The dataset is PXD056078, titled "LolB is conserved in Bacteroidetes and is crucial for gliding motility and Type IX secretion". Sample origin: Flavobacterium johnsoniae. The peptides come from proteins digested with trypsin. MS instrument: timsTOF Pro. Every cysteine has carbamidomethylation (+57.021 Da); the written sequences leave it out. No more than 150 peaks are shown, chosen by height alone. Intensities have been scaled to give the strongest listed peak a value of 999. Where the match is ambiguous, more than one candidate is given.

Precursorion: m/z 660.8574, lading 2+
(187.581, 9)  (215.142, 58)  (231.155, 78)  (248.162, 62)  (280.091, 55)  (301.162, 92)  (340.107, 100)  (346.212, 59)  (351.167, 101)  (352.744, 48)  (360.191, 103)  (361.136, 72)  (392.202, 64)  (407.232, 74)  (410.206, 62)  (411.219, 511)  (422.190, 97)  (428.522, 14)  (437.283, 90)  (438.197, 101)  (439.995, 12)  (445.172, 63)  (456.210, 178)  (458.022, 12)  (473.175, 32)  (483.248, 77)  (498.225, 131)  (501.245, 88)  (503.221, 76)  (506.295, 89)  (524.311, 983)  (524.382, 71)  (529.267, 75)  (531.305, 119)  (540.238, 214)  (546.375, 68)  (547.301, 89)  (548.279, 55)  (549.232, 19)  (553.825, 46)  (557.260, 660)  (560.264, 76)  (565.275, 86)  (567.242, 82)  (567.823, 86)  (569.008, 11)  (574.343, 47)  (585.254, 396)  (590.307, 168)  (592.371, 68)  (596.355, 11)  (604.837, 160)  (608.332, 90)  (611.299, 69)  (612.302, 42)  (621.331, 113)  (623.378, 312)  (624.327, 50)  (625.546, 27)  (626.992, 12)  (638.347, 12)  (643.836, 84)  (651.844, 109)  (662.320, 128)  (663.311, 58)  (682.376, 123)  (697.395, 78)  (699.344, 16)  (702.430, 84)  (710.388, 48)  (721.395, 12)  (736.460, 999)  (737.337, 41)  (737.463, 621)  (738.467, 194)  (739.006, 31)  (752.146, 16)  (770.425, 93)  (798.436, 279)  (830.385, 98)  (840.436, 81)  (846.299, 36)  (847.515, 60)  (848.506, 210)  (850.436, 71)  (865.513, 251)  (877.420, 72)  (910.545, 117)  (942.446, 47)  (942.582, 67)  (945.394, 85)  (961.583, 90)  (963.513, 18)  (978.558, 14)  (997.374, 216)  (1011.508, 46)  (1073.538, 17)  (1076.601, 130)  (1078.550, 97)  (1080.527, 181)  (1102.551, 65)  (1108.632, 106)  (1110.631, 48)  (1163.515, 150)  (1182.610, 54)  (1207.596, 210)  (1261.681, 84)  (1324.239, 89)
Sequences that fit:
* WDGNKPVLYTK (prob. 80%)
* something unlisted (prob. 20%)
Neutral mass: 1319.700 Da
Fragment assignments: 524.31 [y4+]; 411.22 [y3+]; 623.38 [y5+]; 651.84 [p-H2O++]; 506.30 [y4-H2O+]; 702.43 [y6-H2O+]; 248.16 [y2+]; 473.18 [b4+]; 1073.54 [b9+]